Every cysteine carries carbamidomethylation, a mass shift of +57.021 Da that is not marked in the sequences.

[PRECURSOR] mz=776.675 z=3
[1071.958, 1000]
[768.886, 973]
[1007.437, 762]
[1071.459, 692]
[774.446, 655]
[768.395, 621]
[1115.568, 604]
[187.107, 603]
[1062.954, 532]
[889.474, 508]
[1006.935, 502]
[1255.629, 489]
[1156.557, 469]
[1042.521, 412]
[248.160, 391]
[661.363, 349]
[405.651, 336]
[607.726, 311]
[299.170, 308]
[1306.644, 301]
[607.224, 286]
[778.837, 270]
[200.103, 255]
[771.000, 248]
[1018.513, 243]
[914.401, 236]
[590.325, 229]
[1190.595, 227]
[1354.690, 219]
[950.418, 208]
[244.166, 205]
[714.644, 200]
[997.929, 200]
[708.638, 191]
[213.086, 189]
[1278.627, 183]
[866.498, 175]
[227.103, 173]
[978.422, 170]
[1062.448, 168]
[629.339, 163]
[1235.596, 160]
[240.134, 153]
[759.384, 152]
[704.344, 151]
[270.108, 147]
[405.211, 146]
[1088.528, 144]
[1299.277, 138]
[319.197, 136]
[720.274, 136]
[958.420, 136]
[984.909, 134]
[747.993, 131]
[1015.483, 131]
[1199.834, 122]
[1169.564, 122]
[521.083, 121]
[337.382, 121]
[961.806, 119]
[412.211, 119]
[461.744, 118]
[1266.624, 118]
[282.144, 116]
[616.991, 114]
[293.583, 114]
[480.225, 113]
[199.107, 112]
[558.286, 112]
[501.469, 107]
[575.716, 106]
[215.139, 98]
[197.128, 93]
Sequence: SVEGGAGVDASMNPEDLATQSVR with a calcium ion in place of two protons (+37.947 Da); the site is not settled - about even
Observed mass: 2327.003 Da
Assigned peaks:
ion	m/z
y5	590.325
y6	661.363
y7	774.446
y8	889.474
y9	1018.513
y10	1115.568
y10++	558.286
y17++	914.401
y19++	978.422
y20++	1006.935
y21++	1071.459
y21+++	714.644
b2	187.107
y20-H2O++	997.929
y21-H2O++	1062.448
precursor-NH3+++	771.000
y20++ isotope	1007.437
y21++ isotope	1071.958

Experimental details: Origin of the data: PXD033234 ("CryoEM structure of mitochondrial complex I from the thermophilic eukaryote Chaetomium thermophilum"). The material is from Thermochaetoides thermophila. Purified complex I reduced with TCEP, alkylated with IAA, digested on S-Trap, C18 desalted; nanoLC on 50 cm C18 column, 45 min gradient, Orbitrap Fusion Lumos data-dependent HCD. The sample: material: purified mitochondrial complex I. Protease for the digest: trypsin. Mass spectrometer Orbitrap Fusion Lumos, fragmentation HCD.